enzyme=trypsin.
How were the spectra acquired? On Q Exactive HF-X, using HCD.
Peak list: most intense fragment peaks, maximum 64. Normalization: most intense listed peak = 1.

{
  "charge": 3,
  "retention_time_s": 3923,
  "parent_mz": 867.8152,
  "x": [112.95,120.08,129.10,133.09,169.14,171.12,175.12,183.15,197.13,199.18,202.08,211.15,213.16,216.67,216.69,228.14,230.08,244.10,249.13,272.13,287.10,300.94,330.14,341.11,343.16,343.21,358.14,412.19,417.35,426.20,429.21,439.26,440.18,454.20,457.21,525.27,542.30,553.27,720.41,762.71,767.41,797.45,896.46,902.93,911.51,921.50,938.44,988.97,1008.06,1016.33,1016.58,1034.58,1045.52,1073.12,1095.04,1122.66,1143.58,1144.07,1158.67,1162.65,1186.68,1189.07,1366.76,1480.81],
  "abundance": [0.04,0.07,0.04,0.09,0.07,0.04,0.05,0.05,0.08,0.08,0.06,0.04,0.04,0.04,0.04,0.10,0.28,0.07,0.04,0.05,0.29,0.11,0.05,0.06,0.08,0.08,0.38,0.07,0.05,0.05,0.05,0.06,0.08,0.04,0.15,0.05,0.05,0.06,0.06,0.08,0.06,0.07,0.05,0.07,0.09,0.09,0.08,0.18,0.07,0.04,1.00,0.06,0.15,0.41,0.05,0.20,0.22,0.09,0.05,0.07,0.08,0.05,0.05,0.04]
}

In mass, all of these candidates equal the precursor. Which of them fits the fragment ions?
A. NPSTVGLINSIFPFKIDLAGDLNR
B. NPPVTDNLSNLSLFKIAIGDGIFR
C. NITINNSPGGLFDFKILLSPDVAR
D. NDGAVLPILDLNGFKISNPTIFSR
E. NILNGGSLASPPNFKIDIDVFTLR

Best fit: D

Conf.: 99%
Fragment assignments: immonium F at 120.08 | internal AV at 171.12 | y1 at 175.12 | internal LP-CO at 183.15 | a2 at 202.08 | internal LP at 211.15 | internal VL at 213.16 | internal LN at 228.14 | b2 at 230.08 | internal DGA at 244.10 | b3 at 287.10 | a4 at 330.14 | b4-NH3 at 341.11 | internal DLN at 343.16 | b4 at 358.14 | a5 at 429.21 | internal PILD at 439.26 | b5-NH3 at 440.18 | b5 at 457.21 | b6-NH3 at 553.27 | y6 at 720.41 | y14++ at 797.45 | y16++ at 911.51 | y8 at 921.50 | y18-NH3++ at 1008.06 | y18++ at 1016.58 | y9 at 1034.58 | y19++ at 1073.12 | y20++ at 1122.66 | y22++ at 1186.68 | y12 at 1366.76 | y13 at 1480.81